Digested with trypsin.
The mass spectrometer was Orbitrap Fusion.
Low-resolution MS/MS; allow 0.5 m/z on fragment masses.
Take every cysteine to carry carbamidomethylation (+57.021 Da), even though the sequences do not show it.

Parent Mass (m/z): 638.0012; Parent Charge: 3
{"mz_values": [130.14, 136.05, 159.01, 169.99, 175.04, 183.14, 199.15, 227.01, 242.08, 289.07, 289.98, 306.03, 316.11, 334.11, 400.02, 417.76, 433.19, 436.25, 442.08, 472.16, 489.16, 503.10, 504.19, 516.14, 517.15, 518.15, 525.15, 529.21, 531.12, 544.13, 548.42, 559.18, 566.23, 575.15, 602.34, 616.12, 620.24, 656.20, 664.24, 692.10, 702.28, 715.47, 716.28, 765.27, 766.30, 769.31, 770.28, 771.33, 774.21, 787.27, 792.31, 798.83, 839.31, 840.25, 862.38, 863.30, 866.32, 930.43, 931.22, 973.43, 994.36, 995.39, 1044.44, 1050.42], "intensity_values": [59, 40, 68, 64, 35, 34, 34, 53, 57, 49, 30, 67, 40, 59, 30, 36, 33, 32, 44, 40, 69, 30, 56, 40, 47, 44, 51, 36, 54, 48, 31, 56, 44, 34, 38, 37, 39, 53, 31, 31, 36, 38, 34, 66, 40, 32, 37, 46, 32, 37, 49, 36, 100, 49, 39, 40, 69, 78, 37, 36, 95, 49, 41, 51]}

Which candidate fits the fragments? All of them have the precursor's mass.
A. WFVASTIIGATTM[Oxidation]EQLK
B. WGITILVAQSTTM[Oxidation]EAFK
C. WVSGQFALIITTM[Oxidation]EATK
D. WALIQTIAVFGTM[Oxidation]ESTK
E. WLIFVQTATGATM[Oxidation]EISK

A fits best. For the b and y ions, the match counts are 11 for A, 3 for B, 2 for C, 5 for D and 2 for E.

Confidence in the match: 0.99
Peaks accounted for: 517.15 is y4, 664.24 is y5 +M[Oxidation], 765.27 is y6 +T, 866.32 is y7 +T, 994.36 is y9 +GA, 863.30 is y16 2+, 334.11 is b2 +WF, 433.19 is b3 +V, 504.19 is b4 +A, 242.08 is y2-H2O, 306.03 is a2, 159.01 is immonium W, 766.30 is y6 isotope, 995.39 is y9 isotope